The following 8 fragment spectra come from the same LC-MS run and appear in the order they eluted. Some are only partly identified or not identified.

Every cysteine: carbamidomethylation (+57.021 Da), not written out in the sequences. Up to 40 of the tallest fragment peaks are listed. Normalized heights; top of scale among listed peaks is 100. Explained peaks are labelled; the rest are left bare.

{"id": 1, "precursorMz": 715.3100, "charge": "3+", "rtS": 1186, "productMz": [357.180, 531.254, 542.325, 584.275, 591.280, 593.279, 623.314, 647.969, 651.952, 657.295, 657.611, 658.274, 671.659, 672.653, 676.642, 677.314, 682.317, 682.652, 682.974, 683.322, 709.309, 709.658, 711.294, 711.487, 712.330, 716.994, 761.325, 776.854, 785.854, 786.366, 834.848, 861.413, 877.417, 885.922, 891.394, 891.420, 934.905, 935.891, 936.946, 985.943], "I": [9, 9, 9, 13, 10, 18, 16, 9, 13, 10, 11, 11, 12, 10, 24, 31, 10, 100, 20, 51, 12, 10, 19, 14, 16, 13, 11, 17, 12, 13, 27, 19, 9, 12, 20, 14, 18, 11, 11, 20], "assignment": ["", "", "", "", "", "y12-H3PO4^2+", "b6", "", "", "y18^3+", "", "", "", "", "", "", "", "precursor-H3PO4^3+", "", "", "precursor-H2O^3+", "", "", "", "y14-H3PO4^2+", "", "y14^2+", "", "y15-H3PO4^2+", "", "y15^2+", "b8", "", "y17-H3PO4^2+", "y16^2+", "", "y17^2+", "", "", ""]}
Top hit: SSTSIFTHPS(+79.97)SSGGHQGPHR
Estimated probability: 35%
Next best: SSTSIFTHPSS(+79.97)SGGHQGPHR (25%); SSTSIFTHPSSS(+79.97)GGHQGPHR (25%)

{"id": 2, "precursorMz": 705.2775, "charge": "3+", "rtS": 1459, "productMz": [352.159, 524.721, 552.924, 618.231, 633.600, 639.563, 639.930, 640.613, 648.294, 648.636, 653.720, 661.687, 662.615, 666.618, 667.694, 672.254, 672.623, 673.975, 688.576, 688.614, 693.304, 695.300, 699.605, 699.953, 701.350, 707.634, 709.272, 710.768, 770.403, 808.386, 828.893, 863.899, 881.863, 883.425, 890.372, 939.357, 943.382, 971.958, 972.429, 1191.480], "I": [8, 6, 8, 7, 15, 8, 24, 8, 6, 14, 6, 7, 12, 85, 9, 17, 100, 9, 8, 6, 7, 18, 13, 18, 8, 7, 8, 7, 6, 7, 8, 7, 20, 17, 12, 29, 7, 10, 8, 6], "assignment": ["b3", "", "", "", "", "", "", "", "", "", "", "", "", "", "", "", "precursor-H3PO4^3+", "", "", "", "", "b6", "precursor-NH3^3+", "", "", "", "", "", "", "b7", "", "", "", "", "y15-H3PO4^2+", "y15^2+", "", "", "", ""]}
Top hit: VHDDDLLSSS(+79.97)EEECKDR
Estimated probability: 25%
Next best: VHDDDLLS(+79.97)SSEEECKDR (20%); VHDDDLLSS(+79.97)SEEECKDR (20%)

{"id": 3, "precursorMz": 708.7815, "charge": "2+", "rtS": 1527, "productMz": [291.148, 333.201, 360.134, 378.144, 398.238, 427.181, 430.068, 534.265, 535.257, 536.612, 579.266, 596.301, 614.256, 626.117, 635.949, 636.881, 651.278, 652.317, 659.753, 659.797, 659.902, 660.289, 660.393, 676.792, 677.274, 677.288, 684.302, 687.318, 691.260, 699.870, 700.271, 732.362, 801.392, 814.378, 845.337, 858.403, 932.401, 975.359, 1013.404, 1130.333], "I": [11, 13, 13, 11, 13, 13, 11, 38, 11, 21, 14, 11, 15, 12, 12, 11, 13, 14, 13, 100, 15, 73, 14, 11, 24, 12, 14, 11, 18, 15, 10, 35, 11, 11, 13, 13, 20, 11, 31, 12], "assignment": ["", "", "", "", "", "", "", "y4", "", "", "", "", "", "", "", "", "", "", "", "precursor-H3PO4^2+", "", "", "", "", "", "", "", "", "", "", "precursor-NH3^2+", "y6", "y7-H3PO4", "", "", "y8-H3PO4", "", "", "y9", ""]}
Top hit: M(+15.99)QQGGS(+79.97)PTPFDR
Estimated probability: 90%
Next best: nothing close
Precursor mass error: -4.0 ppm | Intensity explained: 32% | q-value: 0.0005

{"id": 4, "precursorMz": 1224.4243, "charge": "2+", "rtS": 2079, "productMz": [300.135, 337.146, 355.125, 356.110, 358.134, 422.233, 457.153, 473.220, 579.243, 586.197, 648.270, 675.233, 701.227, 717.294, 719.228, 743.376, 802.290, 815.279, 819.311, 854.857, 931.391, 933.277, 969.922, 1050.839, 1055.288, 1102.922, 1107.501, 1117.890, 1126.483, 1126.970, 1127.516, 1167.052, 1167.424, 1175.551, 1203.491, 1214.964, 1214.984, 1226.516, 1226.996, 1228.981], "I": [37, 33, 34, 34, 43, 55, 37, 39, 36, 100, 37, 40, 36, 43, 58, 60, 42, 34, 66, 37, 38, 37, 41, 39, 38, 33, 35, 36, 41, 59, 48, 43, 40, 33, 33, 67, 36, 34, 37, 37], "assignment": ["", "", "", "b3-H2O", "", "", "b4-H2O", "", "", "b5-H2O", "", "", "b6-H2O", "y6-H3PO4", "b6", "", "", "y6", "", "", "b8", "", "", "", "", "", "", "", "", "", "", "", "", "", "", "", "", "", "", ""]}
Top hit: DEETEDVLAS(+79.97)NGYES(+79.97)DEQEK via the M+1 peak
Estimated probability: 50%
Next best: DEETEDVLASN(+0.98)GY(+79.97)ES(+79.97)DEQEK (5%)

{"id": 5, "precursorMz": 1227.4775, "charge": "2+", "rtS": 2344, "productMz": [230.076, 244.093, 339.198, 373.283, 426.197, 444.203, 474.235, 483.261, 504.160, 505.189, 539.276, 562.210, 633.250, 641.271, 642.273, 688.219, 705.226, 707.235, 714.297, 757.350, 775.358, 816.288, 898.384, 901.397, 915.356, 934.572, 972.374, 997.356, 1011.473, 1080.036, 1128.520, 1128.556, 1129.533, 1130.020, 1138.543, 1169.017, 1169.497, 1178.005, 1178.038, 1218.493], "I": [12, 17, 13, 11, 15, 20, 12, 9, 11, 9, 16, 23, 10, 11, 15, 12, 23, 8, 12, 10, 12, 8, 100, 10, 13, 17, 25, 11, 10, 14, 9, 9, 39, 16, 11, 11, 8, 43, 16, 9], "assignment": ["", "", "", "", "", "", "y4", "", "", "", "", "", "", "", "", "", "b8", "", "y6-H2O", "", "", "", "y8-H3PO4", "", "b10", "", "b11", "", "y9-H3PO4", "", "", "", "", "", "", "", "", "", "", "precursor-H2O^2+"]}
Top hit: GGSSGEDDPLGEEDLPS(+79.97)EEDSPR
Estimated probability: 55%
Next best: GGSSGEDDPLGEEDLPSEEDS(+79.97)PR (30%)

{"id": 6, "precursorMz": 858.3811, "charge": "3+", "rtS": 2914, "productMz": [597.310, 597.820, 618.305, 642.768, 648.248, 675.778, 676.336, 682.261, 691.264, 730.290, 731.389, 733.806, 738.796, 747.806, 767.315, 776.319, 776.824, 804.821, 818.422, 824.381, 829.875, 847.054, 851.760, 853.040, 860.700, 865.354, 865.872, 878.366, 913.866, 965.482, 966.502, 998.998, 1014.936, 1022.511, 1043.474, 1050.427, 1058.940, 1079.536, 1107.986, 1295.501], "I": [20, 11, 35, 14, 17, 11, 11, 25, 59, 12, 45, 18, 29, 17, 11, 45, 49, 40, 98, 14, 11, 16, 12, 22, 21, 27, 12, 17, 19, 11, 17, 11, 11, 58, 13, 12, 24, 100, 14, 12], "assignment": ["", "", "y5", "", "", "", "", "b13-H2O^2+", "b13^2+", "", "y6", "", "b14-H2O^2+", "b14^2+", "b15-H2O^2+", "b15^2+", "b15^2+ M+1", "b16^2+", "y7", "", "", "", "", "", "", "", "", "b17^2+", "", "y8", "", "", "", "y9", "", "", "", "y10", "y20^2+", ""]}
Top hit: SSALVS(+79.97)SHSDNESLGGFSIEDVQK
Estimated probability: 25%
Next best: SSALVSS(+79.97)HSDNESLGGFSIEDVQK (20%); SSALVSSHS(+79.97)DNESLGGFSIEDVQK (15%); S(+79.97)SALVSSHSDNESLGGFSIEDVQK (15%)

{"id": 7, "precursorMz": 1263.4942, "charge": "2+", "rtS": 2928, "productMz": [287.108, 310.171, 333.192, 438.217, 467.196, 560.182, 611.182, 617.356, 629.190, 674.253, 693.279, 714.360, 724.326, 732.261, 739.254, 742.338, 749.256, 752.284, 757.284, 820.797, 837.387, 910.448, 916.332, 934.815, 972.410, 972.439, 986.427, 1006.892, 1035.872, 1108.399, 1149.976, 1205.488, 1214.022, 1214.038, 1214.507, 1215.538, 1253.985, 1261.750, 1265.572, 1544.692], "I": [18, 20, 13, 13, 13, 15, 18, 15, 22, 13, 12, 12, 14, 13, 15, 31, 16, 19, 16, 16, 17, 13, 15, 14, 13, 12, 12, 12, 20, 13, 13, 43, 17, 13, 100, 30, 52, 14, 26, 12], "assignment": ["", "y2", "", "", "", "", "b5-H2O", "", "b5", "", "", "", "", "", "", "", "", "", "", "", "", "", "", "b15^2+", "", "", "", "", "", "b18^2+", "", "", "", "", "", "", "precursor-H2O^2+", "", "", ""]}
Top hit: ECDHSQTDS(+79.97)LEDEEIEAFYK via the M+1 peak
Estimated probability: 25%
Next best: ECDHSQT(+79.97)DSLEDEEIEAFYK via the M+1 peak (20%)

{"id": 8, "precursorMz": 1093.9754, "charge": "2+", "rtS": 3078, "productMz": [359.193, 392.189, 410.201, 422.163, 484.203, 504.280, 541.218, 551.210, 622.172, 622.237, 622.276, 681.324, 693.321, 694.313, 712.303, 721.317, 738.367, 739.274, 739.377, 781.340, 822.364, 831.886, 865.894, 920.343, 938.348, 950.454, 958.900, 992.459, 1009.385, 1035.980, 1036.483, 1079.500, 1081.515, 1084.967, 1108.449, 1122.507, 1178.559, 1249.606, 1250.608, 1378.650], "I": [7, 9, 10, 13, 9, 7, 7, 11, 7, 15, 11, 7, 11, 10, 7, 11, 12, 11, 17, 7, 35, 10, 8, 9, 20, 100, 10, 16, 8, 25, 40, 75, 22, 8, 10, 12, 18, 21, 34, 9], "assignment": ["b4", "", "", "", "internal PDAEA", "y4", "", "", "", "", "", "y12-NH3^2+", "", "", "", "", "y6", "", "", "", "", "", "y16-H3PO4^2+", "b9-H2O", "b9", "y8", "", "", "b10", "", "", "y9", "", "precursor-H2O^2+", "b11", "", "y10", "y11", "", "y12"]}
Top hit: ASLSS(+79.97)PDAEAVEPDFSSIER
Estimated probability: 90%
Next best: nothing close
Precursor mass error: -2.5 ppm | Intensity explained: 48% | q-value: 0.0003

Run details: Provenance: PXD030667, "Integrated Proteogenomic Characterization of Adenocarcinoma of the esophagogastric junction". Derived from Homo sapiens. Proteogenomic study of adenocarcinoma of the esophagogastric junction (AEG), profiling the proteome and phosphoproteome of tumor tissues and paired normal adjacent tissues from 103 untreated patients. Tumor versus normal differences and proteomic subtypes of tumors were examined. The peptides result from digestion with trypsin. Data were collected on autoflex.